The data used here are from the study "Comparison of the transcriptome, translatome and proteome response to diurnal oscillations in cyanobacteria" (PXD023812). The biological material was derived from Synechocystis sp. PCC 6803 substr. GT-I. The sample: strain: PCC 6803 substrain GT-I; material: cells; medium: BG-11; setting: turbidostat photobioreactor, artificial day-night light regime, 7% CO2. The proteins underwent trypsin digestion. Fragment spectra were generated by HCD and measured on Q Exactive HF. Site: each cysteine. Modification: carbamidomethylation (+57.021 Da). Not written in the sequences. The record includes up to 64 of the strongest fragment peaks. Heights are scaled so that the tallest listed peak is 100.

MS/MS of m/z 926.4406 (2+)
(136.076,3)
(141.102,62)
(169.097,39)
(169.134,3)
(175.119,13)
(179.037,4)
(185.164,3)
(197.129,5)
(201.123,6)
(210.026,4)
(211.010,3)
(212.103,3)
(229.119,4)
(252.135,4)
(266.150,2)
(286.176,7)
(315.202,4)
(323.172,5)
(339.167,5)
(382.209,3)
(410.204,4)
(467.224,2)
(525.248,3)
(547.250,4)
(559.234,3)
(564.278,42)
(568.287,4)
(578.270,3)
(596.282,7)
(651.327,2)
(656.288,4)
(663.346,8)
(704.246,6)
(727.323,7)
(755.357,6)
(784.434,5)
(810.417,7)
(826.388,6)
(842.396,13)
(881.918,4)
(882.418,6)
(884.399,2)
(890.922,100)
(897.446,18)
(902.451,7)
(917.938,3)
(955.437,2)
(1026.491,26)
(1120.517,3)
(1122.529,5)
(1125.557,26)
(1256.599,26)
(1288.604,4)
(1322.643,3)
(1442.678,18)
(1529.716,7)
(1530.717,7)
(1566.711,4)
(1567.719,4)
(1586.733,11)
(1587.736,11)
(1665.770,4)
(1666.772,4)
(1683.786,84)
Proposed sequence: APPGSWMVESFVPYER
Match probability: 99%
Modifications: none
Chemical formula: C86H122N20O24S
Calculated monoisotopic mass: 1850.8662 Da
Mass error: +0.3 ppm
Explained intensity: 89%
Bonds covered: 14 of 15
Protein match: N5-carboxyaminoimidazole ribonucleotide synthase (purK, P74724)
Protein's organism: Synechocystis sp.
Precursor neutral mass: 1850.867 Da
Residues the ladder does not order: Y14-E15
Marked peaks:
890.922	y15++
1683.786	y14+
141.102	a2+
564.278	y4+
169.097	b2+
1256.599	y10+
1125.557	y9+
1026.491	y8+
1442.678	y11+
897.446	y7+
842.396	y14++
175.119	y1+
1587.736	y13+ 13C
1586.733	y13+
663.346	y5+
1530.717	b14-H2O+
596.282	b6+
727.323	b7+
810.417	y6+
1529.716	y12+
826.388	b8+
882.418	y15-NH3++
201.123	internal VE-CO
323.172	b4+
339.167	internal PPGS
197.129	internal VP
410.204	b5+
881.918	y15-H2O++
656.288	internal PPGSWM
252.135	internal PPG
1666.772	y14-NH3+
547.250	y4-NH3+
1288.604	b12+
568.287	a6+
229.119	internal VE
1665.770	y14-H2O+
169.134	internal VP-CO
559.234	internal PGSWM
382.209	a5+
578.270	b6-H2O+
136.076	imm Y
525.248	internal PPGSW
955.437	b9+
266.150	b3+
467.224	y3+